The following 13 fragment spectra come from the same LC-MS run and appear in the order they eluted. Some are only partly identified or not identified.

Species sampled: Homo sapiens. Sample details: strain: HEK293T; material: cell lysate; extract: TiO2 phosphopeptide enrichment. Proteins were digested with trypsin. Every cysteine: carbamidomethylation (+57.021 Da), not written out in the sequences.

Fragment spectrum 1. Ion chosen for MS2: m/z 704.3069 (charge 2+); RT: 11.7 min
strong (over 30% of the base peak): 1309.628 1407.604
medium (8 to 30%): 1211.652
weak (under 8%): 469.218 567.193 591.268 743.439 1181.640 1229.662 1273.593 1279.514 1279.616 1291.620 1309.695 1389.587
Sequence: S[+79.9663]SRSS[+79.9663]PELTRK (0.15) / SS[+79.9663]RSS[+79.9663]PELTRK (0.15) / SSRS[+79.9663]S[+79.9663]PELTRK (0.15) / anything else (0.55)
The doubt is over which residue is modified.
Fragment matches (top candidate):
567.19 b5-H3PO4
743.44 y6
1407.60 precursor

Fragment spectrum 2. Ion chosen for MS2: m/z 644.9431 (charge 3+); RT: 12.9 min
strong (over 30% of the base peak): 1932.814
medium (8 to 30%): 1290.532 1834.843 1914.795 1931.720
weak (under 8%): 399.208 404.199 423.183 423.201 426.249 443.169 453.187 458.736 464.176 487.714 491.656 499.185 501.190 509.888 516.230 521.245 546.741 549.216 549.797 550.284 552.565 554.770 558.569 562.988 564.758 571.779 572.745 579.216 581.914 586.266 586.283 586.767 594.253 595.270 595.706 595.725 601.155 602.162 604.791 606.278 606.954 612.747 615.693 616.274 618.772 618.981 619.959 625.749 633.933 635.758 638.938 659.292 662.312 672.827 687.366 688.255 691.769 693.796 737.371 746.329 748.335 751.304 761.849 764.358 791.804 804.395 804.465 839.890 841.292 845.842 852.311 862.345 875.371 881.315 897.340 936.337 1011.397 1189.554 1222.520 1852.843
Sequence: RSS[+79.9663]LSSHSHQSQIY[+79.9663]R (0.30) / RS[+79.9663]SLSSHSHQSQIY[+79.9663]R (0.20) / RSSLSSHS[+79.9663]HQSQIY[+79.9663]R (0.20) / RSSLSS[+79.9663]HSHQSQIY[+79.9663]R (0.05) / anything else (0.25)
The doubt is over which residue is modified.
Fragment matches (top candidate):
426.25 b4-H3PO4
453.19 b8-NH3 2+
594.25 b10 2+
638.94 precursor-H2O 3+
659.29 y4
737.37 b7-H3PO4
746.33 y5
761.85 y12 2+
1932.81 precursor

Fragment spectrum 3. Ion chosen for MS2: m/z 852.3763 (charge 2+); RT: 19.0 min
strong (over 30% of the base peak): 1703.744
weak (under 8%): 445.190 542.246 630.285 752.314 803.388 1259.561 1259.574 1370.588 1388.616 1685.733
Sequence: LSDEPVEAKEDY[+79.9663]TK (0.80) / LSDEPVEAKEDYT[+79.9663]K (0.10)
The doubt is over which residue is modified.
Fragment matches (top candidate):
445.19 b4
542.25 b5
630.29 y10 2+
752.31 y12 2+
803.39 precursor-H3PO4 2+
1259.56 y10
1370.59 y11-H2O
1388.62 y11
1703.74 precursor

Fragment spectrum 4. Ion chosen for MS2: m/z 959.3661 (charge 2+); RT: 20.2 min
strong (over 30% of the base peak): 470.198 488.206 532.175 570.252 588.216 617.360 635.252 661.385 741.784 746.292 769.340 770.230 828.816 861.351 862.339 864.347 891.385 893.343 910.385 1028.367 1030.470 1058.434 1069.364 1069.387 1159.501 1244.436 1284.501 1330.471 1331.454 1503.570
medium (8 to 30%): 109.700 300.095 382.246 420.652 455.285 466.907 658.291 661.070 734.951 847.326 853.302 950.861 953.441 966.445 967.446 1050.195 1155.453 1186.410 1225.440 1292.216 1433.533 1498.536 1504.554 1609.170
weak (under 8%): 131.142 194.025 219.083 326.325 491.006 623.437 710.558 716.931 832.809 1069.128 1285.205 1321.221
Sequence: TAENATSGET[+79.9663]LEENEAGD (0.85) / anything else (0.15)
Fragment matches:
570.25 b6-H2O
861.35 b9
910.39 precursor-H3PO4 2+
950.86 precursor-NH3 2+
1155.45 b11
1186.41 y10
1225.44 y11-H2O
1284.50 b12
1330.47 y12

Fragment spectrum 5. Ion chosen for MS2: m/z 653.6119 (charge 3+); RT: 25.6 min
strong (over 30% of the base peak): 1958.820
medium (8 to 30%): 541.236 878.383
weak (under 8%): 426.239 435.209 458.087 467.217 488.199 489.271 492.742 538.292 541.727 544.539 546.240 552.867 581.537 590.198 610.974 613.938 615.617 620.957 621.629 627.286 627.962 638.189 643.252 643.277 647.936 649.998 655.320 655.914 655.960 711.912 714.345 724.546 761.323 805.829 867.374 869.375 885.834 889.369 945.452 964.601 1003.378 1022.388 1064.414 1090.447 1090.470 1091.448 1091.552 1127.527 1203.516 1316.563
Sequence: RY[+79.9663]RSPEPDPY[+79.9663]LSYR (0.45) / RY[+79.9663]RSPEPDPYLSY[+79.9663]R (0.30) / anything else (0.25)
The doubt is over which residue is modified.
Fragment matches (top candidate):
488.20 y7-H2O 2+
541.24 b8 2+
620.96 precursor-H3PO4 3+
643.28 b4
647.94 precursor-NH3 3+
869.38 b6
878.38 y6
1064.41 b8-NH3
1090.47 y8
1316.56 y10

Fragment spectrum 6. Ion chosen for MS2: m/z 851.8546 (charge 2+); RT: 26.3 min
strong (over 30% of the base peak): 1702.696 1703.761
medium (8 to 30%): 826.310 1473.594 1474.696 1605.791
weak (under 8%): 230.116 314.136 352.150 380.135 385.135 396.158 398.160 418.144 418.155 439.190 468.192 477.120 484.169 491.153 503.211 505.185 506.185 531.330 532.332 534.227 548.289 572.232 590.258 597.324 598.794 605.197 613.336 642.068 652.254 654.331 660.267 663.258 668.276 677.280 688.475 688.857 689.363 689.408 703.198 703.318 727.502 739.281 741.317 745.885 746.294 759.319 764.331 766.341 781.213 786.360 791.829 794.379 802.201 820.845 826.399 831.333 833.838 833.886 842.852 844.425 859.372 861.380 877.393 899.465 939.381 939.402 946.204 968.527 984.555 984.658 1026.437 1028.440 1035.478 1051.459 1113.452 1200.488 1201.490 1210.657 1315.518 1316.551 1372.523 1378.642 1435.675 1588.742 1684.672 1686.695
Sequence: TQTGDSSSISSFSY[+79.9663]R (0.99)
Fragment matches:
230.12 b2
314.14 b3-NH3
418.14 y2
503.21 b5
505.19 y3
572.23 b6-H2O
652.25 y4
677.28 b7
739.28 y5
746.29 b8-H2O
826.31 y6
842.85 precursor-H2O 2+
859.37 b9-H2O
877.39 b9
939.40 y7
1026.44 y8
1051.46 b11
1113.45 y9
1200.49 y10
1315.52 y11
1372.52 y12
1473.59 y13
1702.70 precursor

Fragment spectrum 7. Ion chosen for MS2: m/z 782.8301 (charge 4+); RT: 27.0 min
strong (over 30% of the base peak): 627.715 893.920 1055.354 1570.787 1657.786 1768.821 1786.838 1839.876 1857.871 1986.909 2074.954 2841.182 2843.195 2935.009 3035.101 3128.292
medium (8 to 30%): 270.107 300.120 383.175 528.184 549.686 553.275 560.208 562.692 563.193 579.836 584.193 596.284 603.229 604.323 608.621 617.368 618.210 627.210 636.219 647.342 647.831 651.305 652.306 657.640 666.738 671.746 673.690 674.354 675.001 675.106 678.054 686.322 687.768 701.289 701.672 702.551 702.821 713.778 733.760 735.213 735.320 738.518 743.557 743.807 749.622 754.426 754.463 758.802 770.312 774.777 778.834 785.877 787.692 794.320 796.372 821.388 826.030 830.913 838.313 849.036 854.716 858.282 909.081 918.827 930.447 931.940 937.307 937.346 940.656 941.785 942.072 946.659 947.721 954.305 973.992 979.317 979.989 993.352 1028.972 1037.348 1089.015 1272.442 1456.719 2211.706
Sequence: GT[+79.9663]EPSTDGETSEAESNYSVSEHHDTILR (0.40) / GTEPS[+79.9663]TDGETSEAESNYSVSEHHDTILR (0.35) / GTEPST[+79.9663]DGETSEAESNYSVSEHHDTILR (0.20)
The doubt is over which residue is modified.
Fragment matches (top candidate):
270.11 b3-H3PO4
553.28 y14 3+
596.28 y15 3+
617.37 y5
647.34 y11 2+
754.43 y6
785.88 y13 2+
787.69 y21 3+
826.03 y22 3+
893.92 y15 2+
947.72 b26 3+
954.31 b9
1028.97 y18-NH3 2+
1037.35 b10-H2O
1055.35 b10
1456.72 y12
1570.79 y13
1657.79 y14
1768.82 y15-H2O
1786.84 y15
1839.88 y16-H2O
1857.87 y16
1986.91 y17
3128.29 precursor

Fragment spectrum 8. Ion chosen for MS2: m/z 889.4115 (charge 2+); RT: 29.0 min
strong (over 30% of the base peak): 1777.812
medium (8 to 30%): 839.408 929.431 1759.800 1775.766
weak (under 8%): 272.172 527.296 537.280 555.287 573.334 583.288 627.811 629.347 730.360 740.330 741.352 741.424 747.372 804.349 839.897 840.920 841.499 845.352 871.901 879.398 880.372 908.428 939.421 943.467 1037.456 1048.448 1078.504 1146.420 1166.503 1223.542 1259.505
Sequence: GLGAGAGAGEES[+79.9663]PATSLPR (0.90)
Fragment matches:
272.17 y2
527.30 a8
537.28 b8-H2O
555.29 b8
573.33 y5
740.33 y15 2+
741.35 b10
741.42 y7
804.35 y17 2+
908.43 y8
939.42 b12-H3PO4
1037.46 y9
1166.50 y10
1223.54 y11
1777.81 precursor

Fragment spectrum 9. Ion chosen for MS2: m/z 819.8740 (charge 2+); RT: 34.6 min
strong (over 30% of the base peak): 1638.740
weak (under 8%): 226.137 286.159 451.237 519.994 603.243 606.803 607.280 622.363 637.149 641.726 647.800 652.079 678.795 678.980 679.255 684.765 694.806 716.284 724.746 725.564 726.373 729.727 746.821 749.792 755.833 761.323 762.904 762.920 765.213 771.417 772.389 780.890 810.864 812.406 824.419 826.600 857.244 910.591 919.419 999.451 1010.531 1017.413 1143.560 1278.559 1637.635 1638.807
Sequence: KQY[+79.9663]ESVSDLFNTK (0.80) / KQYES[+79.9663]VSDLFNTK (0.10)
The doubt is over which residue is modified.
Fragment matches (top candidate):
622.36 y5
716.28 b5
746.82 b12 2+
755.83 y12 2+
810.86 precursor-H2O 2+
824.42 y7
1010.53 y9
1017.41 b8

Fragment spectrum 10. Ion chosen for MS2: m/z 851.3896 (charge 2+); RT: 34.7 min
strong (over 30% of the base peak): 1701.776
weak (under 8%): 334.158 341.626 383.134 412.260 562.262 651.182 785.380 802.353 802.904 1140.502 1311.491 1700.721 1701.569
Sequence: KSS[+79.9663]PQSTDTAMDLLK (0.40) / KS[+79.9663]SPQSTDTAMDLLK (0.10) / anything else (0.50)
The doubt is over which residue is modified.
Fragment matches (top candidate):
383.13 b3
1311.49 b12-H2O
1701.78 precursor

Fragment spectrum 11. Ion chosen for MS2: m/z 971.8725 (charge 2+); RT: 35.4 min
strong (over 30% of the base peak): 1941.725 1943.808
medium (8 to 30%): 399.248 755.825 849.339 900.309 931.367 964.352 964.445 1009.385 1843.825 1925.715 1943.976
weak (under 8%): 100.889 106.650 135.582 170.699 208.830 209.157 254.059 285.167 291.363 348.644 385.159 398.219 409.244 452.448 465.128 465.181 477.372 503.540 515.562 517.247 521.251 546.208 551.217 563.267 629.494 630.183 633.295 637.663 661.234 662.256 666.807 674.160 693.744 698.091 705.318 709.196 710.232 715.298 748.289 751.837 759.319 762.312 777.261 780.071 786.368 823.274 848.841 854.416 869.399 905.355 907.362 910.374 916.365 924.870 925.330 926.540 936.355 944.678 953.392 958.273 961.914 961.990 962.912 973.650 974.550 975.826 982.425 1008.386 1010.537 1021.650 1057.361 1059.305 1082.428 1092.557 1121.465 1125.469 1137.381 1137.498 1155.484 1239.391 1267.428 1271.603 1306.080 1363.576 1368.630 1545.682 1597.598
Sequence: CSGCDEIIFAEDY[+79.9663]QR (0.90)
Fragment matches:
285.17 y2-H2O
465.13 b4
546.21 y3
661.23 y4
709.20 b6
1008.39 y7
1082.43 b9
1121.47 y8
1363.58 y10

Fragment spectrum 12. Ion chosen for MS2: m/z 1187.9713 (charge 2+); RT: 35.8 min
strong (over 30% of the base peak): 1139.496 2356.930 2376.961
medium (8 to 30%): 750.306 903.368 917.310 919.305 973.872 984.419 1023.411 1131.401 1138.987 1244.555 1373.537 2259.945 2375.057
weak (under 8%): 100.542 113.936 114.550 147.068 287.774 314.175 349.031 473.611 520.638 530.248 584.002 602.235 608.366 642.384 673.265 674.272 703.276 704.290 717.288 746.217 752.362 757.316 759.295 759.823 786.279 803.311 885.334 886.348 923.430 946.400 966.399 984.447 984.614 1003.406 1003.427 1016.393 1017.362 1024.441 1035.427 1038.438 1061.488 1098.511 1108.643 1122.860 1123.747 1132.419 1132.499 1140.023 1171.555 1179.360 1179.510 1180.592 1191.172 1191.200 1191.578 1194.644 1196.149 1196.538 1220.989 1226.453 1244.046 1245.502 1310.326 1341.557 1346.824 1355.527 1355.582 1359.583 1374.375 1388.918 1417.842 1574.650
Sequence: AEEVEDETVELDVS[+79.9663]DEEMAR (0.90)
Fragment matches:
673.27 b6
750.31 y6
885.33 b8-H2O
903.37 b8
917.31 y7
973.87 y16 2+
984.42 b9-H2O
1016.39 y8
1023.41 y17 2+
1131.40 y9
1138.99 precursor-H3PO4 2+
1139.50 precursor-H3PO4 2+ M+1
1226.45 y10-H2O
1244.56 b11
1341.56 b12-H2O
1355.53 y11-H2O
1359.58 b12
1373.54 y11

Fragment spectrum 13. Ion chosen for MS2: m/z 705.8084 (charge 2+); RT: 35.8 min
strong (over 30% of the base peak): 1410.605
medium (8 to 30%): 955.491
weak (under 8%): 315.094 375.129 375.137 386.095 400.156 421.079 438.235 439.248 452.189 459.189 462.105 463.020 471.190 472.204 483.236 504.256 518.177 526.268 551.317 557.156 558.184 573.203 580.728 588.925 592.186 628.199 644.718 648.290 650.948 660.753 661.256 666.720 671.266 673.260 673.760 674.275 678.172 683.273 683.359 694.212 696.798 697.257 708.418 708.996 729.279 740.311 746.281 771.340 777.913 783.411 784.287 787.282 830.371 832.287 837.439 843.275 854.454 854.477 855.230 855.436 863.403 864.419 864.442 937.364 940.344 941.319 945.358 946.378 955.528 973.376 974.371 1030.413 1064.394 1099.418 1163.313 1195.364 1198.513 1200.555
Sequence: DPY[+79.9663]TATMIGFSK (0.90)
Fragment matches:
438.24 y4
551.32 y5
557.16 b4
628.20 b5
648.29 y11 2+
696.80 precursor-H2O 2+
783.41 y7
854.45 y8
955.49 y9
973.38 b8
1030.41 b9
1198.51 y10
1410.61 precursor